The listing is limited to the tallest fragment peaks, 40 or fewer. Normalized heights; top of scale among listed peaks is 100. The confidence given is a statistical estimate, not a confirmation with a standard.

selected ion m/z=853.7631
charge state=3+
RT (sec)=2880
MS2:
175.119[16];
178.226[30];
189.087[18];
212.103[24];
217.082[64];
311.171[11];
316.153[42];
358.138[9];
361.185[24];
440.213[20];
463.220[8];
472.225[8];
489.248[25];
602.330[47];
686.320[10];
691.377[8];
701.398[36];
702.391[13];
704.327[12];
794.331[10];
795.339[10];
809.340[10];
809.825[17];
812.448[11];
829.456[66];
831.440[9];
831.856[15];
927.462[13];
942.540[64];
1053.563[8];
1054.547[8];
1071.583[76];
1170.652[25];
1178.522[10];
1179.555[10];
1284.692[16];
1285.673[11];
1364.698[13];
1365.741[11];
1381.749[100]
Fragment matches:
175.119,y1
361.185,y3
489.248,y4
602.330,y5
701.398,y6
829.456,y7
942.540,y8
1071.583,y9
1170.652,y10
1284.692,y11
1381.749,y12
691.377,y12++
217.082,b2
316.153,b3
463.220,b4
1178.522,b11
1053.563,y9-H2O
1054.547,y9-NH3
704.327,b7-H2O
189.087,a2
212.103,int(PN)
311.171,int(PNV)
358.138,int(DNQ)
440.213,int(PNVE)
Best candidate: SEVFSTAVDNQPNVEIQVLQGER
Assignment confidence: confident
Mods: none | Bond coverage: 14 of 22 | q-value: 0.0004 | Precursor neutral mass: 2558.267 Da | Order taken from the database: S1-E2, S5-Q11, G21-E22

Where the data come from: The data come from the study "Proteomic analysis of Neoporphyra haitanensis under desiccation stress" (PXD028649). The analysed material came from Pyropia haitanensis. The study asks how the intertidal red alga Neoporphyra haitanensis responds at the protein level to desiccation and rehydration cycling. Thalli were air-dried to set relative water contents and then rehydrated. These runs compare fully hydrated thalli with thalli dried to 5% relative water content, using label-free proteomics. Experimental condition: material: thalli; treatment: desiccation to 5% relative water content. Protease: trypsin. The instrument in this experiment was Orbitrap Fusion Lumos; ions were fragmented by HCD.